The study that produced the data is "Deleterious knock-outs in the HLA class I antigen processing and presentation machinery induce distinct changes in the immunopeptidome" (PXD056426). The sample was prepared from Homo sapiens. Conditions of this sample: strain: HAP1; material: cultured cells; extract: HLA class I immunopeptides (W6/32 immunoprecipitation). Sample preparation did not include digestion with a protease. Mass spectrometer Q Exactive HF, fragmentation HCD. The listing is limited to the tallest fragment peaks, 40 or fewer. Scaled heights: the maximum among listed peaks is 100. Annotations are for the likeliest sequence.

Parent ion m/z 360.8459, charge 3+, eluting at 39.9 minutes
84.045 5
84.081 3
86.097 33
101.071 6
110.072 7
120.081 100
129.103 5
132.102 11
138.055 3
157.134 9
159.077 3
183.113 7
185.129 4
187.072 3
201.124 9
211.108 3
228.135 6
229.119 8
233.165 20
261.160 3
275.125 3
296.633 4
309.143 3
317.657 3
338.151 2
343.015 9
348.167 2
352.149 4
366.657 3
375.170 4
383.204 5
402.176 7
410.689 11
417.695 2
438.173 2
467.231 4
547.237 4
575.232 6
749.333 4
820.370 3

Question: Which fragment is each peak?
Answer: 383.204 -> y3 +HQV; 317.657 -> y5^2+ +NH; 749.333 -> y6 +D; 375.170 -> y6^2+; 820.370 -> y7 +A; 410.689 -> y7^2+; 467.231 -> y8^2+ +L; 261.160 -> b2 +FL; 228.135 -> y2-H2O; 229.119 -> y2-NH3; 309.143 -> y5-NH3^2+; 366.657 -> y6-NH3^2+; 402.176 -> y7-NH3^2+; 233.165 -> a2; 157.134 -> internal LA-CO; 159.077 -> internal AD-CO; 185.129 -> internal LA; 187.072 -> internal AD; 275.125 -> internal HH; 438.173 -> internal ADNH; 84.045 -> imm. Q-NH3; 86.097 -> imm. L/I; 101.071 -> imm. Q; 110.072 -> imm. H; 120.081 -> imm. F

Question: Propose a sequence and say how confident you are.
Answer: {"FLADNHHQV": "99%"}